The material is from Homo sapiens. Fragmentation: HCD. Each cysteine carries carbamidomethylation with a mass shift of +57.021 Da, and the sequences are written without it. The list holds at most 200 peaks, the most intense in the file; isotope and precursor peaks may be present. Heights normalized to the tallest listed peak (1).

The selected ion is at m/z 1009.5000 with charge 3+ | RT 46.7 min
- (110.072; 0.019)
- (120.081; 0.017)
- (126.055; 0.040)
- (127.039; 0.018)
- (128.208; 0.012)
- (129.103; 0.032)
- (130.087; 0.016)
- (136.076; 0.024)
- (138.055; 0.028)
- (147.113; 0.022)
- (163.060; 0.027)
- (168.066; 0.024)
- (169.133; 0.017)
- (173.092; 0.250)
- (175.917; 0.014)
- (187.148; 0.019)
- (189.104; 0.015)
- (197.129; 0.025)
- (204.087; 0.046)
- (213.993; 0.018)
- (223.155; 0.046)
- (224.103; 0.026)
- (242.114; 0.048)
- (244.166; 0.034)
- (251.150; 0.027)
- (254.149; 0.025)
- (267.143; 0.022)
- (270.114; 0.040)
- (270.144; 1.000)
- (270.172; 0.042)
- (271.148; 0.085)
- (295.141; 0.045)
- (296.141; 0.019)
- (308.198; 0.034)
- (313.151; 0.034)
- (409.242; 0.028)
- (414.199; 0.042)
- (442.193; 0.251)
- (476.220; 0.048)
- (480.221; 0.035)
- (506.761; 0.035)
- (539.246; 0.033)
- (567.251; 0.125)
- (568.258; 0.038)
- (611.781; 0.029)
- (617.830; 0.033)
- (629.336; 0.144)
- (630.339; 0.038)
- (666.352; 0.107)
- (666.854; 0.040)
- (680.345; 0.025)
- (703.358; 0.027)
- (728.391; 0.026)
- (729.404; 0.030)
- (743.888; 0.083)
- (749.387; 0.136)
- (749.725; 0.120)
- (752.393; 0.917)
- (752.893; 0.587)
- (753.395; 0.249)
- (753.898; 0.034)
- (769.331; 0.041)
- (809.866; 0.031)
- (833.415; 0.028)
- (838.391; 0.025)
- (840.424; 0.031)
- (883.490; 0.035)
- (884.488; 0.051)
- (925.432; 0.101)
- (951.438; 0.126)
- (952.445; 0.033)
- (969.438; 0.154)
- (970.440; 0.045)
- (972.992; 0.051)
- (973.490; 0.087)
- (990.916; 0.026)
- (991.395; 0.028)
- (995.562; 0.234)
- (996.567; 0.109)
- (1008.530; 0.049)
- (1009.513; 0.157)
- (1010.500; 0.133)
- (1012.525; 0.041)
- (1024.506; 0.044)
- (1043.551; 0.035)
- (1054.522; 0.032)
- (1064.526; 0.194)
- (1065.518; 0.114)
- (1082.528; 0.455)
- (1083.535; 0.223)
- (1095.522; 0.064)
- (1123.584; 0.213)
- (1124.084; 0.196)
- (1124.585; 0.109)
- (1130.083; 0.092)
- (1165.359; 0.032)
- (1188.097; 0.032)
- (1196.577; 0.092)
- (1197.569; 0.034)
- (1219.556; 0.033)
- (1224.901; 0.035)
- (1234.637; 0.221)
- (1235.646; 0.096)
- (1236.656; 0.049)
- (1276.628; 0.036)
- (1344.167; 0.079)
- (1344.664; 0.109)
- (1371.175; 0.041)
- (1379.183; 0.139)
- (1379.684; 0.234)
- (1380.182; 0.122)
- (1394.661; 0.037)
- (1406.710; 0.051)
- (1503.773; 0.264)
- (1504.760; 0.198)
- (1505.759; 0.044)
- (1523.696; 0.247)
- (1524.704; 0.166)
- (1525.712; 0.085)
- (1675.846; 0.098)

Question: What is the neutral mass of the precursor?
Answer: With 1.00728 as the proton mass, (m/z − 1.00728) × 3 = 3025.478 Da.

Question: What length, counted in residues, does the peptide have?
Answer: Its length is 30 residues.

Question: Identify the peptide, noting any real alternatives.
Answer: {"HINDSPFGTLPGSAEPPLTAVRPEGSEPPG": "99%"}

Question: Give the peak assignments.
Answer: 110.07 (imm H), 120.08 (imm F), 173.09 (y2), 223.16 (a2), 224.10 (internal-PGS-H2O), 242.11 (internal-PGS), 251.15 (b2), 270.14 (y3), 271.15 (y3 M+1), 308.20 (internal-PPL), 313.15 (internal-PGSA), 409.24 (internal-PPLT), 442.19 (internal-PGSAE), 476.22 (b9-H2O(2+)), 480.22 (b4), 539.25 (internal-PGSAEP), 567.25 (b5), 568.26 (b5 M+1), 743.89 (y15-NH3(2+)), 752.39 (y15(2+)), 752.89 (y15(2+) M+1), 753.40 (y15(2+) M+2), 753.90 (y15(2+) M+3), 769.33 (y8), 925.43 (y9), 951.44 (b9-H2O), 952.45 (b9-H2O M+1), 969.44 (b9), 970.44 (b9 M+1), 972.99 (y20(2+)), 973.49 (y20(2+) M+1), 1024.51 (y10), 1064.53 (b10-H2O), 1082.53 (b10), 1083.54 (b10 M+1), 1095.52 (y11), 1196.58 (y12), 1219.56 (b12-NH3), 1379.18 (b27(2+)), 1379.68 (b27(2+) M+1), 1380.18 (b27(2+) M+2), 1394.66 (b14), 1406.71 (y14), 1503.77 (y15), 1523.70 (b15), 1524.70 (b15 M+1), 1525.71 (b15 M+2)

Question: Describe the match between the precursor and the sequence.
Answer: We calculate m/z 1009.5000, so the error is 0.0 ppm.

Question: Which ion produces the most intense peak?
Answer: The ion at m/z 270.144 is y3, corresponding to the last 3 residues (PPG), charge 1+.